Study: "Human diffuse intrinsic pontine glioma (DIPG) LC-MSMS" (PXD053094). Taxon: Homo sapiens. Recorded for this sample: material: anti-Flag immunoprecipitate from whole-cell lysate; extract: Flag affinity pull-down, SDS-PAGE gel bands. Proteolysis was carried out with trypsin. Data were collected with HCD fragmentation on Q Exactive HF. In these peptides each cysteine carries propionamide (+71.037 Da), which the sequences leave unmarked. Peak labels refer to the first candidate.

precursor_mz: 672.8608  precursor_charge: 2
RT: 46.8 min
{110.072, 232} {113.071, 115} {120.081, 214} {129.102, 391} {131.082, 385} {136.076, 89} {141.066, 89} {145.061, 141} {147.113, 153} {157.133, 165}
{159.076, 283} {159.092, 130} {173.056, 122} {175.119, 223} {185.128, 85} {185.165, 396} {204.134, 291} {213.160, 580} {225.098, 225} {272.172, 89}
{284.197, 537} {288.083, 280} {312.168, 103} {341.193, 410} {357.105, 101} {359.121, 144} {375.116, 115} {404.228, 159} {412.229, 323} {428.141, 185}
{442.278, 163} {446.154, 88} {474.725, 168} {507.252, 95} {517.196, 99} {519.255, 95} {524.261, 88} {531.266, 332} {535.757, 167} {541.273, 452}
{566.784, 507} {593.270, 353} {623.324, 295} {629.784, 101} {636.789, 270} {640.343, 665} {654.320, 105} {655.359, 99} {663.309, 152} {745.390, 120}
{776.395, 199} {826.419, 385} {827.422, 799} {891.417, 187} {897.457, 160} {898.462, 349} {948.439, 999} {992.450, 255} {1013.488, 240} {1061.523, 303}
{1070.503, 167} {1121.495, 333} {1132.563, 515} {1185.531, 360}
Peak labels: y(1) = 175.119 | a(2) = 185.165 | b(2) = 213.160 | b(3) = 284.197 | y(3) = 404.228 | y(8)(2+) = 474.725 | y(4) = 519.255 | y(9)(2+) = 531.266 | y(10)(2+) = 566.784 | y(11)(2+) = 623.324 | y(6) = 776.395 | y(7) = 891.417 | y(8) = 948.439 | y(9) = 1061.523 | y(10) = 1132.563
ID: VLAIGDEKDQTR
P(correct): 0.99
Competing matches: n/a
Elemental formula: C56H97N17O21
Calculated mass: 1343.7045 Da
Bonds covered: 9 of 11
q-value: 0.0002
Protein: General transcription factor 3C polypeptide 1 (GTF3C1, Q12789)
Residues the ladder does not order: E7-K8, Q10-T11